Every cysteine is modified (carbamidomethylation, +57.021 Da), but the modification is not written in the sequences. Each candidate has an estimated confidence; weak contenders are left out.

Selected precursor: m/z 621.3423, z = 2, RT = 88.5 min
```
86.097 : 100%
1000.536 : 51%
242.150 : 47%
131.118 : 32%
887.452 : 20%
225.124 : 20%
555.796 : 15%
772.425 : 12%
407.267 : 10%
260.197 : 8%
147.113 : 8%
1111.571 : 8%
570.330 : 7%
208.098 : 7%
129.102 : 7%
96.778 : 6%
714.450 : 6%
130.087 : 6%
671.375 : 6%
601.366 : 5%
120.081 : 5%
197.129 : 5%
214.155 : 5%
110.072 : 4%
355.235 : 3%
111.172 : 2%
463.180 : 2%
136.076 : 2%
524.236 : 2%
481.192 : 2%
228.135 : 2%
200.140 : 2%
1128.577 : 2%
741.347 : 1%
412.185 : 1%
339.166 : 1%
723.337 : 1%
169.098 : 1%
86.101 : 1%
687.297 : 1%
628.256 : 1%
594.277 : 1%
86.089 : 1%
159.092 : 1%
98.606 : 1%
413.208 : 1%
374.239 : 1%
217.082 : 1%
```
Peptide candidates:
- IQLDTTYFLK [near certain, 99%]
Mods: none
Theoretical neutral mass: 1240.6703 Da
Precursor error: -0.2 ppm
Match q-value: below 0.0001
Organism: Bacillus subtilis
Observed mass: 1240.670 Da
Fragment assignments: 86.097: immonium L/I; 120.081: immonium F; 129.102: y1-H2O; 130.087: y1-NH3; 136.076: immonium Y; 147.113: y1; 214.155: a2; 217.082: internal DT; 225.124: b2-NH3; 242.150: b2; 260.197: y2; 355.235: b3; 407.267: y3; 412.185: internal TYF; 481.192: internal DTTY; 555.796: y9-H2O++; 570.330: y4; 671.375: y5; 772.425: y6; 887.452: y7; 1000.536: y8; 1111.571: y9-NH3

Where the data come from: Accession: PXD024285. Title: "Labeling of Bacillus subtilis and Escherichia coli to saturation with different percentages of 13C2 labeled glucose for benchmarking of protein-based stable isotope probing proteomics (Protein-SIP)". The study covers Escherichia coli and Bacillus subtilis subsp. subtilis 6051-HGW. Conditions of this sample: strain: ATCC 6051; material: cells; medium: Bacillus minimal medium with glucose; treatment: glucose-2-13C labeling; dose: 0% 13C2 glucose (natural abundance). Protein cleavage by trypsin. Instrument: Q Exactive Plus (fragmentation by HCD).